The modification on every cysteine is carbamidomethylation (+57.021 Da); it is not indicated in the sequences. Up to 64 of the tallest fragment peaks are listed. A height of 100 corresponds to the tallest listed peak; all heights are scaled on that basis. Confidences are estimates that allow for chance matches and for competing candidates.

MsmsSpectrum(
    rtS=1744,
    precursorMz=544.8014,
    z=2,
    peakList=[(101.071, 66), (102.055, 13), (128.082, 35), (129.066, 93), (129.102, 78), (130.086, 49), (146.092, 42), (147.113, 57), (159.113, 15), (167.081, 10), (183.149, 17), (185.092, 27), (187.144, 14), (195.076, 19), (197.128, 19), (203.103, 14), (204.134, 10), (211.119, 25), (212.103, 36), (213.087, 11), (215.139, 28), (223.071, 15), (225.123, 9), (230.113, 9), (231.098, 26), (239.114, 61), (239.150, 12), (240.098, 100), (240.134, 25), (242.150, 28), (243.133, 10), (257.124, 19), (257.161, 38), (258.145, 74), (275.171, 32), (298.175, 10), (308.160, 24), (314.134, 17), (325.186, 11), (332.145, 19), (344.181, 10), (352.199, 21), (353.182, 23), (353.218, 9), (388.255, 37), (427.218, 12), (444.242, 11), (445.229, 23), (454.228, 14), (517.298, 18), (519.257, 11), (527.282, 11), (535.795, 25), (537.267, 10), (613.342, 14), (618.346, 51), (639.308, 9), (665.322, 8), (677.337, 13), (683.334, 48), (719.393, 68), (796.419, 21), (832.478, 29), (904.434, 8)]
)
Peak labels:
* 101.07 = a1
* 102.06 = E immonium
* 129.10 = y1-H2O
* 130.09 = y1-NH3
* 147.11 = y1
* 185.09 = internal TT-H2O
* 187.14 = internal LT-CO
* 197.13 = internal LT-H2O
* 203.10 = internal TT
* 213.09 = internal TE-H2O
* 215.14 = internal LT
* 225.12 = internal EL-H2O
* 231.10 = internal TE
* 239.11 = b2-H2O
* 240.10 = b2-NH3
* 242.15 = internal QL
* 243.13 = internal EL
* 257.12 = b2
* 257.16 = y2-H2O
* 258.15 = y2-NH3
* 275.17 = y2
* 314.13 = internal TTE-H2O
* 332.15 = internal TTE
* 344.18 = internal TEL
* 352.20 = b3-H2O
* 353.18 = b3-NH3
* 388.26 = y3
* 444.24 = internal QLTT
* 445.23 = internal LTTE
* 454.23 = b4-NH3
* 517.30 = y4
* 535.80 = p-H2O^2+
* 618.35 = y5
* 683.33 = b6-H2O
* 719.39 = y6
* 796.42 = b7-H2O
* 832.48 = y7
Best hit: QQLTTELQK (very strong)
Chemical formula: C46H81N13O17
Theoretical neutral mass: 1087.5873 Da
Bonds covered: 7 of 8
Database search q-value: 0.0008
Source protein: Uncharacterized protein (Synpcc7942_0130, Q31S07)
Position in protein: 129-137
Species: Synechococcus elongatus
Observed mass: 1087.588 Da
Order taken from the database: none

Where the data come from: Organism of origin: Synechococcus elongatus PCC 7942 = FACHB-805. The study examines how thylakoid membranes and photosynthetic complexes are formed in the cyanobacterium Synechococcus elongatus PCC 7942. Thylakoid biogenesis was modulated by light: cultures were grown 14 days under growth light or high light, then the high-light culture was moved to low light for 5 days. Thylakoid membrane proteomes were compared across these stages by label-free quantification. Sample conditions: strain: PCC 7942; material: isolated thylakoid membranes; genotype: wild type; medium: BG11; treatment: growth light (40 µmol photons m-2 s-1); time: 14 days. Proteolysis: trypsin. Spectra from Q Exactive.